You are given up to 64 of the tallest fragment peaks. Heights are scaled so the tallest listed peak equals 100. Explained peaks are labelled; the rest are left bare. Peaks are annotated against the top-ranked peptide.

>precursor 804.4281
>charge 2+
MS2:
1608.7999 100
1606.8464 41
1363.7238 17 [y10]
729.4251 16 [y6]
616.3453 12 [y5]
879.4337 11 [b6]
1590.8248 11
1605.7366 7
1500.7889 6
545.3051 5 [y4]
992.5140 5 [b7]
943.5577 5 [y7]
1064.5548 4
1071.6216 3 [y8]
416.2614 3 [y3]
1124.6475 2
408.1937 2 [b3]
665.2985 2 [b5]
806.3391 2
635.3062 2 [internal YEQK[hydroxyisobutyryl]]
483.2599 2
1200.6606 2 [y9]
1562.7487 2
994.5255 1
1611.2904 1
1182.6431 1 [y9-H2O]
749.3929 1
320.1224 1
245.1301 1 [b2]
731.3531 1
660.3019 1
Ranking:
  MIYEQK[hydroxyisobutyryl]IAELQR (confidence 90%)
Matched intensity: 32%
Bond coverage: 8 of 11
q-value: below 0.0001
Measured neutral mass: 1606.842 Da

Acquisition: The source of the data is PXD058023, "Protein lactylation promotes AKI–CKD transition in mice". Species sampled: Mus musculus. The sample: material: kidney. The digest was prepared with trypsin. Instrument | timsTOF Pro. The peak lists were processed by MaxQuant, which moves fragments of known charge to their 1+ m/z.